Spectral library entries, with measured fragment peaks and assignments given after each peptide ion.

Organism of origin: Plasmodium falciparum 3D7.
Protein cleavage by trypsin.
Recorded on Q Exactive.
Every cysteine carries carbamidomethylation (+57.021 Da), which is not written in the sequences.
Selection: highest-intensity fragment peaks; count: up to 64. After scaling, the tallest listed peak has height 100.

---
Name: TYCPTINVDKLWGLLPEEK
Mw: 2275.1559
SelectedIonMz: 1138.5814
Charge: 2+
ions:
- {mz: 171.113, height: 3.9, ion: "GL internal"}
- {mz: 181.097, height: 7.4, ion: "PT-H2O internal"}
- {mz: 199.108, height: 10.5, ion: "PT internal"}
- {mz: 201.123, height: 5.5}
- {mz: 227.102, height: 13.1, ion: "PE internal"}
- {mz: 229.118, height: 7.4}
- {mz: 237.123, height: 34.6, ion: "a2"}
- {mz: 240.134, height: 6.2}
- {mz: 258.091, height: 3.4, ion: "CP internal"}
- {mz: 258.145, height: 17.2, ion: "y2-H2O"}
- {mz: 265.118, height: 15.3, ion: "b2"}
- {mz: 276.155, height: 23.7, ion: "y2"}
- {mz: 282.145, height: 4.4}
- {mz: 294.181, height: 5.2, ion: "PTI-H2O internal"}
- {mz: 312.191, height: 3.2, ion: "PTI internal"}
- {mz: 316.114, height: 3.3}
- {mz: 324.101, height: 3.4, ion: "YC internal"}
- {mz: 334.139, height: 4.0}
- {mz: 341.128, height: 10.0, ion: "CPT-H2O internal"}
- {mz: 356.145, height: 18.8, ion: "PEE internal"}
- {mz: 357.193, height: 4.9, ion: "LWG internal"}
- {mz: 359.138, height: 10.4, ion: "CPT internal"}
- {mz: 374.155, height: 3.6}
- {mz: 387.187, height: 8.4, ion: "y3-H2O"}
- {mz: 405.198, height: 5.0, ion: "y3"}
- {mz: 425.149, height: 16.6, ion: "b3"}
- {mz: 426.235, height: 8.7, ion: "PTIN internal"}
- {mz: 454.211, height: 4.7}
- {mz: 466.230, height: 3.4}
- {mz: 470.275, height: 2.9, ion: "LWGL internal"}
- {mz: 484.240, height: 6.8, ion: "y4-H2O"}
- {mz: 502.251, height: 100.0, ion: "y4"}
- {mz: 525.304, height: 6.8, ion: "PTINV internal"}
- {mz: 570.325, height: 3.6}
- {mz: 605.239, height: 3.7, ion: "b5-H2O"}
- {mz: 615.334, height: 15.8, ion: "y5"}
- {mz: 640.329, height: 6.1, ion: "PTINVD internal"}
- {mz: 711.454, height: 6.0}
- {mz: 713.395, height: 3.6}
- {mz: 718.322, height: 4.0, ion: "b6-H2O"}
- {mz: 728.417, height: 3.1, ion: "y6"}
- {mz: 768.425, height: 3.2}
- {mz: 785.440, height: 12.9, ion: "y7"}
- {mz: 826.481, height: 7.4}
- {mz: 881.506, height: 4.0}
- {mz: 892.450, height: 3.0}
- {mz: 925.549, height: 3.2}
- {mz: 971.519, height: 11.2, ion: "y8"}
- {mz: 1039.596, height: 9.2}
- {mz: 1067.587, height: 3.4}
- {mz: 1084.604, height: 5.7, ion: "y9"}
- {mz: 1212.698, height: 6.1, ion: "y10"}
- {mz: 1237.693, height: 5.5}
- {mz: 1305.649, height: 3.9, ion: "b11"}
- {mz: 1327.725, height: 8.0, ion: "y11"}
- {mz: 1350.777, height: 10.2}
- {mz: 1375.758, height: 4.3}
- {mz: 1426.792, height: 4.2, ion: "y12"}
- {mz: 1540.836, height: 13.6, ion: "y13"}
- {mz: 1653.917, height: 3.3, ion: "y14"}
- {mz: 1673.782, height: 3.0}
- {mz: 1852.011, height: 11.6}
- {mz: 1852.021, height: 11.2, ion: "y16"}
- {mz: 2012.045, height: 4.3, ion: "y17"}
Probability correct: 0.99

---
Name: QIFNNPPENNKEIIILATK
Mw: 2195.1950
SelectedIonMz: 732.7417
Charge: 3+
ions:
- {mz: 157.061, height: 11.7}
- {mz: 159.092, height: 68.1}
- {mz: 159.113, height: 10.0}
- {mz: 169.133, height: 15.4}
- {mz: 170.060, height: 7.6}
- {mz: 173.128, height: 9.3}
- {mz: 175.119, height: 14.9}
- {mz: 183.113, height: 10.6}
- {mz: 185.165, height: 9.2}
- {mz: 187.144, height: 21.1}
- {mz: 196.144, height: 32.5}
- {mz: 198.087, height: 7.6}
- {mz: 199.181, height: 16.4, ion: "II-CO internal"}
- {mz: 200.139, height: 8.9}
- {mz: 202.082, height: 19.6}
- {mz: 212.066, height: 10.2}
- {mz: 212.103, height: 8.6, ion: "NP internal"}
- {mz: 214.155, height: 78.2, ion: "a2"}
- {mz: 216.100, height: 8.3}
- {mz: 221.128, height: 10.8}
- {mz: 224.139, height: 18.0, ion: "b2-H2O"}
- {mz: 227.175, height: 16.8, ion: "II internal"}
- {mz: 228.134, height: 12.1}
- {mz: 229.093, height: 11.3, ion: "NN internal"}
- {mz: 230.150, height: 10.5, ion: "y2-H2O"}
- {mz: 242.150, height: 20.4, ion: "b2"}
- {mz: 248.160, height: 42.1, ion: "y2"}
- {mz: 249.123, height: 7.5}
- {mz: 258.145, height: 9.5, ion: "KE internal"}
- {mz: 261.156, height: 7.2}
- {mz: 262.118, height: 35.9, ion: "FN internal"}
- {mz: 275.125, height: 9.5}
- {mz: 316.129, height: 9.7}
- {mz: 319.197, height: 39.3, ion: "y3"}
- {mz: 358.209, height: 19.4}
- {mz: 359.135, height: 20.1}
- {mz: 371.137, height: 8.3}
- {mz: 371.207, height: 8.1, ion: "b3-H2O"}
- {mz: 376.162, height: 9.7, ion: "FNN internal"}
- {mz: 377.203, height: 8.5}
- {mz: 388.162, height: 7.3}
- {mz: 432.282, height: 31.0, ion: "y4"}
- {mz: 441.214, height: 8.1}
- {mz: 485.250, height: 15.6, ion: "b4-H2O"}
- {mz: 501.293, height: 9.4}
- {mz: 514.263, height: 8.8}
- {mz: 545.366, height: 19.9, ion: "y5"}
- {mz: 552.241, height: 7.8, ion: "PPENN internal"}
- {mz: 566.365, height: 8.4}
- {mz: 586.320, height: 8.6}
- {mz: 599.293, height: 30.4, ion: "b5-H2O"}
- {mz: 658.448, height: 17.9, ion: "y6"}
- {mz: 680.335, height: 8.4, ion: "PPENNK internal"}
- {mz: 771.532, height: 14.0, ion: "y7"}
- {mz: 864.411, height: 13.7}
- {mz: 900.575, height: 17.7, ion: "y8"}
- {mz: 922.461, height: 11.1}
- {mz: 1035.548, height: 16.6}
- {mz: 1065.547, height: 15.0}
- {mz: 1148.634, height: 14.9}
- {mz: 1482.852, height: 30.9, ion: "y13"}
- {mz: 1561.895, height: 8.5, ion: "y14-H2O"}
- {mz: 1579.903, height: 100.0, ion: "y14"}
- {mz: 2179.191, height: 8.3}
Probability correct: 0.99

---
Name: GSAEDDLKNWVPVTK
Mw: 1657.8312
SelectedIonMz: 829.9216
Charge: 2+
ions:
- {mz: 120.081, height: 9.5}
- {mz: 129.102, height: 41.4, ion: "y1-H2O"}
- {mz: 130.065, height: 7.6}
- {mz: 130.086, height: 16.3, ion: "y1-NH3"}
- {mz: 136.076, height: 6.6}
- {mz: 147.112, height: 23.5, ion: "y1"}
- {mz: 159.091, height: 12.6, ion: "immonium W"}
- {mz: 169.133, height: 16.4, ion: "VP-CO internal"}
- {mz: 183.149, height: 6.5}
- {mz: 197.128, height: 16.9, ion: "VP internal"}
- {mz: 198.087, height: 16.3, ion: "b3-H2O"}
- {mz: 201.087, height: 7.9, ion: "AE internal"}
- {mz: 201.123, height: 8.2, ion: "VT internal"}
- {mz: 211.144, height: 3.4}
- {mz: 229.118, height: 4.5, ion: "DL internal"}
- {mz: 230.149, height: 15.7, ion: "y2-H2O"}
- {mz: 240.134, height: 4.4}
- {mz: 242.186, height: 3.6, ion: "LK internal"}
- {mz: 248.160, height: 65.2, ion: "y2"}
- {mz: 258.144, height: 4.6}
- {mz: 260.196, height: 6.2}
- {mz: 273.122, height: 7.9}
- {mz: 276.155, height: 3.8}
- {mz: 298.175, height: 18.7, ion: "PVT internal"}
- {mz: 301.129, height: 7.3, ion: "NW internal"}
- {mz: 340.186, height: 5.7}
- {mz: 344.161, height: 4.9}
- {mz: 347.229, height: 6.5, ion: "y3"}
- {mz: 361.244, height: 4.0}
- {mz: 373.171, height: 3.2}
- {mz: 400.197, height: 6.9, ion: "NWV internal"}
- {mz: 426.270, height: 6.7, ion: "y4-H2O"}
- {mz: 431.139, height: 3.6, ion: "AEDD internal"}
- {mz: 444.281, height: 100.0, ion: "y4"}
- {mz: 486.292, height: 11.8, ion: "y8++"}
- {mz: 508.311, height: 5.2}
- {mz: 511.264, height: 3.4}
- {mz: 528.297, height: 5.7}
- {mz: 543.350, height: 7.2, ion: "y5"}
- {mz: 557.182, height: 6.0, ion: "b6-H2O"}
- {mz: 575.194, height: 4.9, ion: "b6"}
- {mz: 670.265, height: 3.9, ion: "b7-H2O"}
- {mz: 688.277, height: 5.9, ion: "b7"}
- {mz: 729.428, height: 4.1, ion: "y6"}
- {mz: 819.302, height: 3.6}
- {mz: 843.475, height: 7.2, ion: "y7"}
- {mz: 886.380, height: 6.8}
- {mz: 912.404, height: 4.0, ion: "b9-H2O"}
- {mz: 930.415, height: 8.3, ion: "b9"}
- {mz: 932.388, height: 5.7}
- {mz: 971.563, height: 5.7, ion: "y8"}
- {mz: 985.448, height: 4.0}
- {mz: 1025.507, height: 6.1}
- {mz: 1031.455, height: 17.7}
- {mz: 1079.022, height: 6.9}
- {mz: 1088.501, height: 8.3, ion: "a10"}
- {mz: 1116.496, height: 9.3, ion: "b10"}
- {mz: 1121.604, height: 9.4}
- {mz: 1142.529, height: 4.5}
- {mz: 1159.550, height: 33.0}
- {mz: 1178.504, height: 4.1}
- {mz: 1198.542, height: 4.7, ion: "b11-NH3"}
- {mz: 1215.560, height: 11.8, ion: "b11"}
- {mz: 1314.705, height: 3.3, ion: "y11"}
Probability correct: 0.99

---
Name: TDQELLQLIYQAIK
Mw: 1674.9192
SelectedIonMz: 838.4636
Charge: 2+
ions:
- {mz: 120.081, height: 39.6}
- {mz: 129.066, height: 17.2}
- {mz: 129.103, height: 32.5, ion: "y1-H2O"}
- {mz: 130.087, height: 28.9, ion: "y1-NH3"}
- {mz: 136.076, height: 77.1, ion: "immonium Y"}
- {mz: 147.113, height: 51.0, ion: "y1"}
- {mz: 171.077, height: 21.9}
- {mz: 175.120, height: 17.8}
- {mz: 189.087, height: 30.2, ion: "a2"}
- {mz: 197.129, height: 14.8}
- {mz: 199.181, height: 25.9, ion: "LL-CO internal"}
- {mz: 215.140, height: 20.9}
- {mz: 217.082, height: 54.3, ion: "b2"}
- {mz: 227.176, height: 23.3, ion: "LL internal"}
- {mz: 230.114, height: 19.4, ion: "QE-CO internal"}
- {mz: 234.109, height: 19.7}
- {mz: 240.099, height: 23.5, ion: "QE-H2O internal"}
- {mz: 242.150, height: 51.7, ion: "LQ internal"}
- {mz: 244.093, height: 44.5, ion: "DQ internal"}
- {mz: 258.109, height: 80.5, ion: "QE internal"}
- {mz: 260.197, height: 36.4, ion: "y2"}
- {mz: 265.119, height: 11.2}
- {mz: 292.130, height: 47.6, ion: "YQ internal"}
- {mz: 313.188, height: 14.6, ion: "QAI internal"}
- {mz: 326.172, height: 15.2}
- {mz: 327.131, height: 23.5, ion: "b3-H2O"}
- {mz: 331.235, height: 52.4, ion: "y3"}
- {mz: 338.208, height: 12.3}
- {mz: 345.141, height: 68.5, ion: "b3"}
- {mz: 353.183, height: 14.2, ion: "QEL-H2O internal"}
- {mz: 355.235, height: 65.3, ion: "LLQ internal"}
- {mz: 363.167, height: 48.7, ion: "YQA internal"}
- {mz: 371.193, height: 39.2, ion: "QEL internal"}
- {mz: 373.136, height: 29.6, ion: "DQE internal"}
- {mz: 405.215, height: 26.6, ion: "IYQ internal"}
- {mz: 439.147, height: 18.1}
- {mz: 439.257, height: 11.0}
- {mz: 441.283, height: 16.9, ion: "y4-H2O"}
- {mz: 446.189, height: 13.7, ion: "a4"}
- {mz: 456.173, height: 22.9, ion: "b4-H2O"}
- {mz: 459.294, height: 40.3, ion: "y4"}
- {mz: 468.319, height: 23.7, ion: "LLQL internal"}
- {mz: 474.184, height: 75.3, ion: "b4"}
- {mz: 476.253, height: 37.1, ion: "IYQA internal"}
- {mz: 484.276, height: 11.0, ion: "QELL internal"}
- {mz: 486.219, height: 12.5, ion: "DQEL internal"}
- {mz: 518.298, height: 17.3, ion: "QLIY internal"}
- {mz: 542.247, height: 21.6}
- {mz: 569.258, height: 20.8, ion: "b5-H2O"}
- {mz: 587.269, height: 32.0, ion: "b5"}
- {mz: 589.336, height: 17.2}
- {mz: 622.357, height: 100.0, ion: "y5"}
- {mz: 682.345, height: 12.6, ion: "b6-H2O"}
- {mz: 700.359, height: 22.8, ion: "b6"}
- {mz: 735.441, height: 50.7, ion: "y6"}
- {mz: 830.482, height: 13.2}
- {mz: 848.526, height: 58.9, ion: "y7"}
- {mz: 933.469, height: 13.4}
- {mz: 941.492, height: 12.6, ion: "b8"}
- {mz: 959.560, height: 32.5, ion: "y8-NH3"}
- {mz: 976.586, height: 59.1, ion: "y8"}
- {mz: 1089.669, height: 70.0, ion: "y9"}
- {mz: 1202.754, height: 32.3, ion: "y10"}
- {mz: 1331.798, height: 16.4, ion: "y11"}
Probability correct: 0.99

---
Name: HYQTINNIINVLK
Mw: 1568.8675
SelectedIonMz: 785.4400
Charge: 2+
ions:
- {mz: 110.071, height: 93.9, ion: "immonium H"}
- {mz: 120.081, height: 7.4}
- {mz: 129.102, height: 26.1, ion: "y1-H2O"}
- {mz: 130.086, height: 14.3, ion: "y1-NH3"}
- {mz: 136.076, height: 23.1, ion: "immonium Y"}
- {mz: 138.066, height: 6.5}
- {mz: 147.113, height: 28.1, ion: "y1"}
- {mz: 159.092, height: 5.3}
- {mz: 171.076, height: 3.7}
- {mz: 175.119, height: 16.6}
- {mz: 181.097, height: 6.3}
- {mz: 186.124, height: 9.6, ion: "NV-CO internal"}
- {mz: 200.139, height: 4.1, ion: "IN-CO internal"}
- {mz: 214.118, height: 11.2, ion: "NV internal"}
- {mz: 228.113, height: 13.4}
- {mz: 228.134, height: 20.4, ion: "IN internal"}
- {mz: 242.186, height: 5.6, ion: "y2-H2O"}
- {mz: 246.156, height: 9.9}
- {mz: 256.108, height: 6.0}
- {mz: 260.197, height: 32.7, ion: "y2"}
- {mz: 273.134, height: 88.6, ion: "a2"}
- {mz: 292.129, height: 11.1, ion: "YQ internal"}
- {mz: 301.129, height: 100.0, ion: "b2"}
- {mz: 327.202, height: 11.9, ion: "INV internal"}
- {mz: 341.218, height: 4.5, ion: "NII internal"}
- {mz: 342.177, height: 14.2, ion: "INN internal"}
- {mz: 359.265, height: 10.7, ion: "y3"}
- {mz: 375.166, height: 4.4, ion: "YQT-H2O internal"}
- {mz: 393.177, height: 3.8, ion: "YQT internal"}
- {mz: 394.151, height: 4.2}
- {mz: 411.177, height: 43.6, ion: "b3-H2O"}
- {mz: 429.188, height: 11.0, ion: "b3"}
- {mz: 455.262, height: 7.7, ion: "INNI internal"}
- {mz: 473.308, height: 26.0, ion: "y4"}
- {mz: 512.226, height: 11.0, ion: "b4-H2O"}
- {mz: 530.236, height: 9.9, ion: "b4"}
- {mz: 554.256, height: 5.7}
- {mz: 556.309, height: 4.7}
- {mz: 586.393, height: 16.2, ion: "y5"}
- {mz: 615.327, height: 3.9, ion: "a5"}
- {mz: 625.309, height: 7.0, ion: "b5-H2O"}
- {mz: 643.320, height: 16.0, ion: "b5"}
- {mz: 667.340, height: 10.5}
- {mz: 668.371, height: 4.2}
- {mz: 699.476, height: 4.6, ion: "y6"}
- {mz: 757.362, height: 14.3, ion: "b6"}
- {mz: 813.519, height: 4.6, ion: "y7"}
- {mz: 860.438, height: 6.3}
- {mz: 871.405, height: 62.3, ion: "b7"}
- {mz: 927.561, height: 10.1, ion: "y8"}
- {mz: 939.467, height: 7.3}
- {mz: 956.495, height: 11.0, ion: "a8"}
- {mz: 967.469, height: 7.3, ion: "b8-NH3"}
- {mz: 984.490, height: 52.9, ion: "b8"}
- {mz: 993.535, height: 4.4}
- {mz: 1040.647, height: 6.6, ion: "y9"}
- {mz: 1097.573, height: 13.5, ion: "b9"}
- {mz: 1141.694, height: 15.3, ion: "y10"}
- {mz: 1169.648, height: 4.0}
- {mz: 1211.618, height: 12.6, ion: "b10"}
- {mz: 1252.730, height: 10.1, ion: "y11-NH3"}
- {mz: 1269.754, height: 17.0, ion: "y11"}
- {mz: 1310.685, height: 9.8, ion: "b11"}
- {mz: 1432.814, height: 9.2, ion: "y12"}
Probability correct: 0.99